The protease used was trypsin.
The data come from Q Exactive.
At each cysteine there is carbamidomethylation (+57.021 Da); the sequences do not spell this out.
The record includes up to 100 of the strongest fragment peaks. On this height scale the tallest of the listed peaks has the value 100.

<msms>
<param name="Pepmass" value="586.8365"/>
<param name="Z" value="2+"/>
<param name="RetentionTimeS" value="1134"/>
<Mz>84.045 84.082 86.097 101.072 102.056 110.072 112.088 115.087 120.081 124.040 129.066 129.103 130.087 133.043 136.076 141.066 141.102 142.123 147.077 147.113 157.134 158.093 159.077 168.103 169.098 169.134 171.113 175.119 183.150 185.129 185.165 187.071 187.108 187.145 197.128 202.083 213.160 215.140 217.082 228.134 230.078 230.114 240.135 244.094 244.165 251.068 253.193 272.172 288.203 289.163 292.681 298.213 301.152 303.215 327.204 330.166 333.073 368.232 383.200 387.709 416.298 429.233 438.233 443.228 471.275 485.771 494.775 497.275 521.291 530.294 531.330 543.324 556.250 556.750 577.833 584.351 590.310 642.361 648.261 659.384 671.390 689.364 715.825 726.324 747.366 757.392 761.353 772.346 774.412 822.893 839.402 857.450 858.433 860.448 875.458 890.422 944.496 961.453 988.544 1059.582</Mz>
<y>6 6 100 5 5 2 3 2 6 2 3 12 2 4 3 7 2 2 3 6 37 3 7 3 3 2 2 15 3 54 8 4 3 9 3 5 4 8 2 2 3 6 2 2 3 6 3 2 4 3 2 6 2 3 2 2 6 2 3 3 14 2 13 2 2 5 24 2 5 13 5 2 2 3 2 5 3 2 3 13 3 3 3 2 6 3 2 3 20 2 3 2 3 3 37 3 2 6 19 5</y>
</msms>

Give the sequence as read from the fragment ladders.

Precursor m/z 586.8365, charge 2+, neutral mass 1171.658 Da.

y series, reading in from the C-terminus, initial value water plus a proton (19.018):
y1 147.113: +128.095 = K
y2 303.215: +156.102 = R
y3 416.298: +113.083 = L/I
y4 531.330: +115.032 = D
y5 659.384: +128.054 = Q
y6 774.412: +115.028 = D
y7 875.458: +101.046 = T
y8 988.544: +113.086 = L/I
y9 1059.582: +71.038 = A
Delta (MH+ - last y): 113.08 = L/I

b series, N-terminal end first, starting from the mass of a proton (1.007):
b2 185.129: +184.122 = tentatively A + L/I, order unknown
b3 298.213: +113.084 = L/I

Result: LALTDQDLRK, 1171.656 Da (calculated). Telling L from I takes more than these masses.

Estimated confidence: 0.99
Labelled peaks: immonium Q-NH3 = 84.05, immonium K-NH3 = 84.08, immonium L/I = 86.10, immonium Q = 101.07, immonium R-NH3 = 112.09, y1-H2O = 129.10, y1-NH3 = 130.09, y1 = 147.11, a2 = 157.13, b2 = 185.13, int. LT-CO = 187.15, int. LT-H2O = 197.13, int. LT = 215.14, int. TD = 217.08, int. DQ = 244.09, b3 = 298.21, y2 = 303.22, int. LTD = 330.17, y6^2+ = 387.71, y3 = 416.30, y7-H2O^2+ = 429.23, y7^2+ = 438.23, y8-H2O^2+ = 485.77, y8^2+ = 494.78, y9-H2O^2+ = 521.29, y9^2+ = 530.29, y4 = 531.33, p-H2O^2+ = 577.83, y5-NH3 = 642.36, y5 = 659.38, y6-NH3 = 757.39, y6 = 774.41, y7-H2O = 857.45, y7-NH3 = 858.43, y7 = 875.46, y8 = 988.54, y9 = 1059.58